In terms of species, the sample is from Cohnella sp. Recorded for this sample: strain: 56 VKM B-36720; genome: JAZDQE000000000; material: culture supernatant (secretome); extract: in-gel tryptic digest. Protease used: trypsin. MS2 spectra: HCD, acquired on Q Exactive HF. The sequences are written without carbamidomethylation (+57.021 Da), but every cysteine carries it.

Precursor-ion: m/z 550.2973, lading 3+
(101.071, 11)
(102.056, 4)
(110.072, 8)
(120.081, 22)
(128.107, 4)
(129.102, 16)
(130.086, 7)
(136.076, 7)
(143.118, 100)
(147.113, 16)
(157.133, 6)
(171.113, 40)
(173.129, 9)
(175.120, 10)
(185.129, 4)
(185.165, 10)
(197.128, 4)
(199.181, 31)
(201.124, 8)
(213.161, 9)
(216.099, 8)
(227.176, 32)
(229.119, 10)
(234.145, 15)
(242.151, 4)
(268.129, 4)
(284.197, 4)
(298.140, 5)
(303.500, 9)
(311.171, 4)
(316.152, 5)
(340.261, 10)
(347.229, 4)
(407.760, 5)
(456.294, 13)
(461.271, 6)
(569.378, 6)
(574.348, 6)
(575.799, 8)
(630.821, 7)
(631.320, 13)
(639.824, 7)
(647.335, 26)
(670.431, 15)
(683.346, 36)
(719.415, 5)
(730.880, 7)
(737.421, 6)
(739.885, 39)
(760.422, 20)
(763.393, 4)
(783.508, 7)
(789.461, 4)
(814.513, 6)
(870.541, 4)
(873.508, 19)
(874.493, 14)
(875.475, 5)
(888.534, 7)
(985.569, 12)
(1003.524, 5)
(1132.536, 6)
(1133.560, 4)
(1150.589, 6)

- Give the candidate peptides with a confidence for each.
  - AVLSQFEHYINLSK	99%

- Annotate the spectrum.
  143.118 (a2), 171.113 (b2), 739.885 (y12^2), 683.346 (y11^2), 120.081 (immonium F), 129.102 (y1-18), 147.113 (y1), 234.145 (y2), 631.320 (y10-17^2), 101.071 (immonium Q), 185.165 (int. VL-28), 173.129 (int. LS-28), 213.161 (int. VL), 110.072 (immonium H), 201.124 (int. LS), 216.099 (int. SQ), 575.799 (y9^2), 639.824 (y10^2), 730.880 (y12-18^2), 130.086 (y1-17), 630.821 (y10-18^2), 136.076 (immonium Y), 1150.589 (y9), 461.271 (y4), 737.421 (y6), 719.415 (y6-18), 1003.524 (y8), 347.229 (y3), 102.056 (immonium E), 284.197 (b3), 1133.560 (y9-17)

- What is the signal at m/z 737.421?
  The signal at m/z 737.421 corresponds to y6, namely the last 6 residues (YINLSK), charge 1+.

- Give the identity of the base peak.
  m/z 143.118 corresponds to a2, i.e. the first 2 residues (AV), charge 1+, minus CO.

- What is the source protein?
  Lon protease (lon, A0A3D9KP78, Cohnella phaseoli), residues 133 to 146; number of other genes with the same peptide: 1.